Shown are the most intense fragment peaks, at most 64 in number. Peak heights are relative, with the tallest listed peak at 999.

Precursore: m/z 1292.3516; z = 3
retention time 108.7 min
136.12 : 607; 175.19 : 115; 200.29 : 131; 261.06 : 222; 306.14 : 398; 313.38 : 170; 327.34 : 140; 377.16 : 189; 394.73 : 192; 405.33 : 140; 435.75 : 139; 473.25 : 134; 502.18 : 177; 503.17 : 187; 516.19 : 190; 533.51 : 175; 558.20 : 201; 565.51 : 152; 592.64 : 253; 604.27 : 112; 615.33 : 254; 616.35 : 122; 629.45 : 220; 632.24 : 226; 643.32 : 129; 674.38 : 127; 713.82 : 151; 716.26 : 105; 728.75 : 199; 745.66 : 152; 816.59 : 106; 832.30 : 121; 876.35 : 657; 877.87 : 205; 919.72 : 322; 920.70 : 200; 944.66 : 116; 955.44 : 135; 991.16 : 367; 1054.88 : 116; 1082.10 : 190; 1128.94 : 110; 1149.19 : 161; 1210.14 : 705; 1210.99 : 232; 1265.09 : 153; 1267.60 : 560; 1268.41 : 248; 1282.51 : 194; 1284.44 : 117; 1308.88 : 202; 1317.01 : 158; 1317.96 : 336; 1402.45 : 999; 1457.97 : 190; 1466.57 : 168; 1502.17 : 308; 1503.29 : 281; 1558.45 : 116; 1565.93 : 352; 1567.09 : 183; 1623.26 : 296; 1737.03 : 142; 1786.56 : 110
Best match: AAYVNLLQAEGLVDYFQAASPLDEISLLNIGSRPAR [almost certain, 99%]
Molecular formula: C174H276N46O54; Matched intensity: 47%; Cleavages seen: 17 of 35; From protein: Phosphoenolpyruvate carboxylase (ppc, A0A1S1P929); Position in protein: 704-739; Protein's organism: Methylorubrum extorquens; Precursor neutral mass: 3874.033 Da; Residues the ladder does not order: A1-Y3, N5-L6, E10-L12, Y15-F16, Q17-A18, P21-I25, S26-L28, N29-I30, G31-A35
Peaks accounted for: 136.12 = Y immonium; 175.19 = y1; 306.14 = b3; 377.16 = a4; 405.33 = b4; 435.75 = y8++; 502.18 = b5-NH3; 592.64 = y11++; 604.27 = a6; 615.33 = b6-NH3; 616.35 = b6-NH3 13C; 632.24 = b6; 643.32 = y6; 745.66 = b7; 876.35 = y16++; 919.72 = y17++; 944.66 = b9; 955.44 = y18++; 1054.88 = y20++; 1082.10 = y30+++; 1210.14 = y22++; 1267.60 = y23++; 1317.01 = y24++; 1466.57 = y27++; 1502.17 = y28++; 1565.93 = y29++

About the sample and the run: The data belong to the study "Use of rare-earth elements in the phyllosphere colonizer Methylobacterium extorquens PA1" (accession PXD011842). Material from Methylorubrum extorquens PA1 was analysed. Sample details: strain: PA1; material: bacterial cells. The protein sample was treated with trypsin for digestion. Which instrument and fragmentation? Orbitrap Fusion and HCD. The fragment scans are low resolution (about ±0.5 m/z).